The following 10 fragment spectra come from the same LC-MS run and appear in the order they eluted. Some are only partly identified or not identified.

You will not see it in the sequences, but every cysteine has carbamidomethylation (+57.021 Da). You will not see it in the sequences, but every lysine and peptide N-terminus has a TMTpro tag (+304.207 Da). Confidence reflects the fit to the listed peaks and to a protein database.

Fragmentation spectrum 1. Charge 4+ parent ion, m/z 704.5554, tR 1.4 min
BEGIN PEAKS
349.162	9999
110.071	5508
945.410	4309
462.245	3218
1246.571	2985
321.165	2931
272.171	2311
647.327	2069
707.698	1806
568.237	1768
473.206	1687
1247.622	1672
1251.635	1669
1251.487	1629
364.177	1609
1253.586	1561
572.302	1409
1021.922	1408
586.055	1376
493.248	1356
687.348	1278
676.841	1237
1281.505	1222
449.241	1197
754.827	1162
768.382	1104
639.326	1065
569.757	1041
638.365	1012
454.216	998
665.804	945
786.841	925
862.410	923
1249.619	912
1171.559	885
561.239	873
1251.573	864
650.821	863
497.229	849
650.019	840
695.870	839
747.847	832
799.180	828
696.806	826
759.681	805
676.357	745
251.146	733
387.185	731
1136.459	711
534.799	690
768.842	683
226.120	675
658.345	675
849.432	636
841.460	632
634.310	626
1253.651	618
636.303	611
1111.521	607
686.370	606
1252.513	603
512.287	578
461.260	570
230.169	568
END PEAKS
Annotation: 110.071 is Imm-H, 272.171 is y2, 387.185 is b4 2+, 473.206 is y7 2+, 561.239 is b7 2+, 636.303 is b3, 665.804 is b9-H2O 2+, 754.827 is b10 2+, 945.410 is y7, 1021.922 is y16 2+
First choice: CGNHTCSQVCHPQPCQQCPR, 90%
Share of listed intensity explained: 22%
Bond coverage: 6 of 19
Precursor neutral mass: 2814.192 Da

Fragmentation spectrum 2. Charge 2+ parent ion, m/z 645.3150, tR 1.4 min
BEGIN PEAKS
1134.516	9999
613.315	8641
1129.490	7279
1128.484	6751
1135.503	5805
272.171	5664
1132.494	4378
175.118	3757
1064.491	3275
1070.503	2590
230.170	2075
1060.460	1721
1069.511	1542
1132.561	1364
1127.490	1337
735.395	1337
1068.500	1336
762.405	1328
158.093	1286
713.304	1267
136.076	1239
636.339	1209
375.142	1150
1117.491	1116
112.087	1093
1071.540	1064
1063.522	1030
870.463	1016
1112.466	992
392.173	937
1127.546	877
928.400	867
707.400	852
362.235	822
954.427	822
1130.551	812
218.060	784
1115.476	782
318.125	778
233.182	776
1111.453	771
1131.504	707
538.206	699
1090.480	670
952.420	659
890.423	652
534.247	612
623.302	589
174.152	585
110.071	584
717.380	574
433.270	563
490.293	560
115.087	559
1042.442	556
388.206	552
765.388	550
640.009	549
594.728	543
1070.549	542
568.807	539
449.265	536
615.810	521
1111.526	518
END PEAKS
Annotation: 112.087 is Imm-R-NH3, 136.076 is Imm-Y, 158.093 is y1-NH3, 175.118 is y1, 318.125 is y2-NH3, 362.235 is b1, 375.142 is y3-NH3, 392.173 is y3, 490.293 is b2, 538.206 is y4-NH3, 707.400 is a5, 713.304 is y6, 717.380 is b5-H2O, 735.395 is b5, 928.400 is y8
First choice: GQSGTYGCR, 90%
Share of listed intensity explained: 16%
Bond coverage: 6 of 8
Precursor neutral mass: 1288.615 Da

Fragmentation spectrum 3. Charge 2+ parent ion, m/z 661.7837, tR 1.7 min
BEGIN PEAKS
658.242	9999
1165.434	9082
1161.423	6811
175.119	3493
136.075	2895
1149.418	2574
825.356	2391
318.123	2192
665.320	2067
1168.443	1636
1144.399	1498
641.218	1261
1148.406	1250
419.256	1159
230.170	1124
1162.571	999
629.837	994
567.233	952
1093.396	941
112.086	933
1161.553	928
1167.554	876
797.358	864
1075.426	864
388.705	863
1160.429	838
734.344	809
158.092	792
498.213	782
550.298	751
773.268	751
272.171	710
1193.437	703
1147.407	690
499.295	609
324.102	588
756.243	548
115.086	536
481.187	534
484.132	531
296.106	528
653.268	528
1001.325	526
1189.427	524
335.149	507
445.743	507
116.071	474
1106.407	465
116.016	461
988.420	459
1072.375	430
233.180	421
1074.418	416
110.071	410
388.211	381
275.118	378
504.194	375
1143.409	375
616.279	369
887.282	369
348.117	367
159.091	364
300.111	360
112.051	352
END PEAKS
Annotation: 112.086 is Imm-R-NH3, 136.075 is Imm-Y, 158.092 is y1-NH3, 175.119 is y1, 318.123 is y2-NH3, 335.149 is y2, 419.256 is b1, 481.187 is y3-NH3, 484.132 is int(CYC), 498.213 is y3, 550.298 is b2, 641.218 is y4-NH3, 653.268 is prec-NH3 2+, 658.242 is y4, 665.320 is b3, 756.243 is y5-NH3, 773.268 is y5, 797.358 is a4, 825.356 is b4, 887.282 is y6-NH3, 988.420 is b5
First choice: NMDCYCR, 99%
Share of listed intensity explained: 43%
Bond coverage: 6 of 6
Precursor neutral mass: 1321.553 Da

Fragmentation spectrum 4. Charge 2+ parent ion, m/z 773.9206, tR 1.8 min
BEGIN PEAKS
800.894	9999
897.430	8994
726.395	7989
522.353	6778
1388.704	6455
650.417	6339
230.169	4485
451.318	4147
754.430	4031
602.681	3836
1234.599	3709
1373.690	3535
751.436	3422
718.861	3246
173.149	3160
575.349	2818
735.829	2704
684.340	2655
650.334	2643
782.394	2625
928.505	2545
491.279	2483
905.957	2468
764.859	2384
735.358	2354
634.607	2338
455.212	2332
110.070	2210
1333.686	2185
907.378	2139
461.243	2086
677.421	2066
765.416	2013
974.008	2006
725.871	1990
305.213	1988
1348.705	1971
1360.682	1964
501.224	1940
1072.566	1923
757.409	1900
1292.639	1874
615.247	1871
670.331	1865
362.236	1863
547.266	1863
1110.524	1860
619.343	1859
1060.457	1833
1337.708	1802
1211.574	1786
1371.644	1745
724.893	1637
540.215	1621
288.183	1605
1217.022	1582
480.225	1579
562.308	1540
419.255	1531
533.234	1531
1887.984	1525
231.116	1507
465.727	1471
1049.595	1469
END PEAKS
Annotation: 305.213 is tag ion, 362.236 is b1, 451.318 is y1, 491.279 is b2, 522.353 is y2, 619.343 is b3, 650.417 is y3, 765.416 is prec-NH3 2+, 782.394 is b4, 897.430 is b5, 928.505 is y5
First choice: GEQYDQAK, 99%
Share of listed intensity explained: 23%
Bond coverage: 7 of 7
Precursor neutral mass: 1545.827 Da

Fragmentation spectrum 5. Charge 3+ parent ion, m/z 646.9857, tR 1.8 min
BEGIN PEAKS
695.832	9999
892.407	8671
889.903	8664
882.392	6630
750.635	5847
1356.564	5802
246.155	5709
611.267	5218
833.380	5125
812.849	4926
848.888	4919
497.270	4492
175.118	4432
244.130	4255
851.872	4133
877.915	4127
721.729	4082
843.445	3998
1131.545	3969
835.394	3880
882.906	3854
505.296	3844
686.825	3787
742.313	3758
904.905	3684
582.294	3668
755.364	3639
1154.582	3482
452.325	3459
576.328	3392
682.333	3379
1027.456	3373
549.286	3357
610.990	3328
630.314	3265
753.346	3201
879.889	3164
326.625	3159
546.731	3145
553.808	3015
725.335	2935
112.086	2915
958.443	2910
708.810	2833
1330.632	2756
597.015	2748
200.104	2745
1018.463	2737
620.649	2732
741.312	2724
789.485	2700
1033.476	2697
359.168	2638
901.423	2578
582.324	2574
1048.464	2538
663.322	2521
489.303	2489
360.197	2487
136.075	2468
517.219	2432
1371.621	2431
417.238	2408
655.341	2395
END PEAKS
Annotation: 112.086 is Imm-R-NH3, 175.118 is y1, 549.286 is b2, 630.314 is b8-NH3 2+, 663.322 is y6, 682.333 is b9 2+, 686.825 is y12-H2O 2+, 695.832 is y12 2+, 753.346 is y13 2+, 882.906 is b13 2+, 1048.464 is y9, 1131.545 is b7-NH3
First choice: EDVSRPCQSWAGSR, 90%
Share of listed intensity explained: 20%
Bond coverage: 6 of 13
Precursor neutral mass: 1937.935 Da

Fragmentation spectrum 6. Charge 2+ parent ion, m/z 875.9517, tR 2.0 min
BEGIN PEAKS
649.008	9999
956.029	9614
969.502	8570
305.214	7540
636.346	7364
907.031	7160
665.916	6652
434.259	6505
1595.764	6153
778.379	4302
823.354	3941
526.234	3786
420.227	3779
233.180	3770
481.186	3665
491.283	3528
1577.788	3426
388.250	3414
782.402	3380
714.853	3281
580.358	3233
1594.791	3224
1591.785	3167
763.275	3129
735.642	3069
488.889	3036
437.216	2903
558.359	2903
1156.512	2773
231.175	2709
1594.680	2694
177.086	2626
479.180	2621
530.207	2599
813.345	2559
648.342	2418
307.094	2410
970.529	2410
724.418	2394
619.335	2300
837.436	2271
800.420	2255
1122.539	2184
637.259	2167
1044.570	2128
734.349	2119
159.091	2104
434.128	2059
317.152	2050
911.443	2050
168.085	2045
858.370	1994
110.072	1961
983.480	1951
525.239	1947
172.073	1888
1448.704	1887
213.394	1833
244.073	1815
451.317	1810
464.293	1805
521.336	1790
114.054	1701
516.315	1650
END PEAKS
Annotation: 305.214 is tag ion, 434.259 is b1, 451.317 is y1, 491.283 is b2, 619.335 is b3, 782.402 is b4, 911.443 is b5, 969.502 is y6
First choice: EGQYEAACSK, 90%
Share of listed intensity explained: 17%
Bond coverage: 6 of 9
Precursor neutral mass: 1749.889 Da

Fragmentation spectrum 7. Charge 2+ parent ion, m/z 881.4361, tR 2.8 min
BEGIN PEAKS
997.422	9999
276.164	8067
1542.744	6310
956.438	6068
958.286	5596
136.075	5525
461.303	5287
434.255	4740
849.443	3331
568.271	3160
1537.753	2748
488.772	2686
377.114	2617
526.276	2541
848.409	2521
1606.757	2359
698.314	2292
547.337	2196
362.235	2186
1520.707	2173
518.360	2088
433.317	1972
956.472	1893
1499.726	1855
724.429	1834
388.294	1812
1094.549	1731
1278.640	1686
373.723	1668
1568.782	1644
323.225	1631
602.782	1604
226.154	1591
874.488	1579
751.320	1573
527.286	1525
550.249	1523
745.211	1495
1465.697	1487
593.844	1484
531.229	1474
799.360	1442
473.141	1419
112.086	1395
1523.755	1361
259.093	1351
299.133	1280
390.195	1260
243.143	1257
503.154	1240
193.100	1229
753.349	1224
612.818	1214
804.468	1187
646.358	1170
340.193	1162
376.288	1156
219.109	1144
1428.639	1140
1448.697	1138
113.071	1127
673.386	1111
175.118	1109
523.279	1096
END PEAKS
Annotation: 112.086 is Imm-R-NH3, 136.075 is Imm-Y, 175.118 is y1, 276.164 is y2, 362.235 is b1, 461.303 is b2, 568.271 is y4, 1523.755 is b11-CH4SO
First choice: GVITM[Oxidation]NEEYETR, 90%
Share of listed intensity explained: 19%
Bond coverage: 5 of 11
Precursor neutral mass: 1760.858 Da

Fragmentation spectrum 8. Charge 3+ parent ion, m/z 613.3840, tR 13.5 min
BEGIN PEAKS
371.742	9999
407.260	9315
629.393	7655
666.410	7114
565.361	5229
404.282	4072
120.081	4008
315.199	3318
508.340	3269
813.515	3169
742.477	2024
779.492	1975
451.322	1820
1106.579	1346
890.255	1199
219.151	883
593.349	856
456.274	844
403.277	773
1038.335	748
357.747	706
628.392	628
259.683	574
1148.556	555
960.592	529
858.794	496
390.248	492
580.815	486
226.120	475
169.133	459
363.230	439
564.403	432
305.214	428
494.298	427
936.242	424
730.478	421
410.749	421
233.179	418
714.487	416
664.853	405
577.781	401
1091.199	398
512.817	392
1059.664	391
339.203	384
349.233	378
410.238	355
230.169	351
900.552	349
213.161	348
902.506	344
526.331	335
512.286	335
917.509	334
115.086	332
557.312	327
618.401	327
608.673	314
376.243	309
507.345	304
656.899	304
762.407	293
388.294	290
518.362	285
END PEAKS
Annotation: 120.081 is Imm-F, 213.161 is int(VI), 226.120 is int(PQ), 305.214 is tag ion, 339.203 is int(PQI), 390.248 is y5 2+, 404.282 is b1, 410.238 is int(PQIA), 451.322 is y1, 508.340 is y2, 557.312 is int(PQIAF), 565.361 is y3, 629.393 is b3, 666.410 is y4, 714.487 is a4, 742.477 is b4, 779.492 is y5, 813.515 is b5, 960.592 is b6, 1059.664 is b7
First choice: VPQIAFVITGGK, 99%
Share of listed intensity explained: 51%
Bond coverage: 10 of 11
Precursor neutral mass: 1837.130 Da

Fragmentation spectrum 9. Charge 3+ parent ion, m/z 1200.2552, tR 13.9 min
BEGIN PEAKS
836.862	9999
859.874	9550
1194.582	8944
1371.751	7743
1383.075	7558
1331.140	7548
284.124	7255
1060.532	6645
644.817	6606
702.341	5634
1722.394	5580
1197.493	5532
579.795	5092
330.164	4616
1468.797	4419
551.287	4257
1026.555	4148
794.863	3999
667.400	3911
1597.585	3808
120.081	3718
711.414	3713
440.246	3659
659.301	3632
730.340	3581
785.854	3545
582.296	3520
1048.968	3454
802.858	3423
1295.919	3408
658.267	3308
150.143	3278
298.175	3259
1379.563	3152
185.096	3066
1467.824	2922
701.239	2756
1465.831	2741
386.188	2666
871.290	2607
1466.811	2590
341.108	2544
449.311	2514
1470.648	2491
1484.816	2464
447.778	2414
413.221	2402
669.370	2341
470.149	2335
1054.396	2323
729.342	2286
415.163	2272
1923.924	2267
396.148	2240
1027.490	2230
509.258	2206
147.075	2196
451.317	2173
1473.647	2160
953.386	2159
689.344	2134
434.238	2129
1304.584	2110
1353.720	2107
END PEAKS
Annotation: 120.081 is Imm-F, 284.124 is int(PAD), 298.175 is int(LPS), 451.317 is y1, 551.287 is b7 2+, 667.400 is y3, 689.344 is b3, 730.340 is b10 2+, 785.854 is b11-H2O 2+, 794.863 is b11 2+, 859.874 is b12-NH3 2+, 1194.582 is prec-NH3 3+, 1353.720 is y10-NH3, 1467.824 is y11
First choice: SHCIAEVENDEM[Oxidation]PADLPSLAADFVESK, 90%
Share of listed intensity explained: 25%
Bond coverage: 7 of 26
Precursor neutral mass: 3597.744 Da

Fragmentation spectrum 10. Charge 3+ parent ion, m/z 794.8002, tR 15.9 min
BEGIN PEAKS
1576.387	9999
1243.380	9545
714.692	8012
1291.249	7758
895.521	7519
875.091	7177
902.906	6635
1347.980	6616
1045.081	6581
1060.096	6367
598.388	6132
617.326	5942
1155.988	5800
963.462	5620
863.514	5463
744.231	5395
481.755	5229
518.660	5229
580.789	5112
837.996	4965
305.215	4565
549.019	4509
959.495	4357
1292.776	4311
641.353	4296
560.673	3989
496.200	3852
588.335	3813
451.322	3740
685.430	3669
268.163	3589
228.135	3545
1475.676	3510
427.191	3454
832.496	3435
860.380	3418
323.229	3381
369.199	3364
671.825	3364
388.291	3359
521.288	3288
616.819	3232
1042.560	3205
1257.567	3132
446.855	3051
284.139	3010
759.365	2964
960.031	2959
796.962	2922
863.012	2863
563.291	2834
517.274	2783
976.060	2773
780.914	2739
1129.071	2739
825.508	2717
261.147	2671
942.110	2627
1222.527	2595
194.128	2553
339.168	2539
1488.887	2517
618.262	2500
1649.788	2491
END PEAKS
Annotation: 305.215 is tag ion, 451.322 is y1, 598.388 is y2, 825.508 is y4, 863.514 is y14-NH3 2+
First choice: MGFPPGAAQALVLQVFK, 60%
Precursor neutral mass: 2381.379 Da

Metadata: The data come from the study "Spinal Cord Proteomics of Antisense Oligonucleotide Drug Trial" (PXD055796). The analysed material came from Homo sapiens. Post-mortem spinal cord tissue from C9orf72 ALS patients treated with the antisense oligonucleotide BIIB078, untreated C9orf72 ALS cases and controls was profiled by global proteomics to assess target engagement and proteome changes. Samples were TMT-multiplexed in two batches, each fractionated offline by high-pH reversed-phase chromatography. Urea lysis, LysC/trypsin digestion, HLB desalting, TMT labelling with a pooled internal standard per batch, high-pH reversed-phase offline fractionation, nano C18 180-min gradient, data-dependent HCD MS/MS on Orbitrap Astral. Experimental condition: run type: fraction series; material: spinal cord tissue; extract: high-pH reversed-phase peptide fraction; fraction: 54. The sample was digested using trypsin. Instrument and fragmentation method: Orbitrap Astral, HCD.